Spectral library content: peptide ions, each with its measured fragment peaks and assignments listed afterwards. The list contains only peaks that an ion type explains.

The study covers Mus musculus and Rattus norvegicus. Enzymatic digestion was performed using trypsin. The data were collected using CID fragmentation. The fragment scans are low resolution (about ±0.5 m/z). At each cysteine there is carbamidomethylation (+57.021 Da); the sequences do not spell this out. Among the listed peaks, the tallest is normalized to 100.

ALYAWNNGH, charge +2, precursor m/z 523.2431
157.09 ... 3 (a2)
185.17 ... 8 (b2)
314.16 ... 3 (y5(2+))
327.21 ... 5 (y3)
348.19 ... 21 (b3)
391.25 ... 10 (a4)
401.20 ... 12 (b4-H2O)
419.19 ... 19 (b4)
423.22 ... 2 (y4-H2O)
431.21 ... 100 (y7(2+))
441.18 ... 29 (y4)
442.34 ... 1 (y4 M+1)
577.33 ... 4 (a5)
605.27 ... 11 (b5)
610.30 ... 4 (y5-NH3)
627.27 ... 83 (y5)
628.10 ... 1 (y5 M+1)
698.34 ... 58 (y6)
719.42 ... 2 (b6)
861.40 ... 54 (y7)
Certainty: high, 99%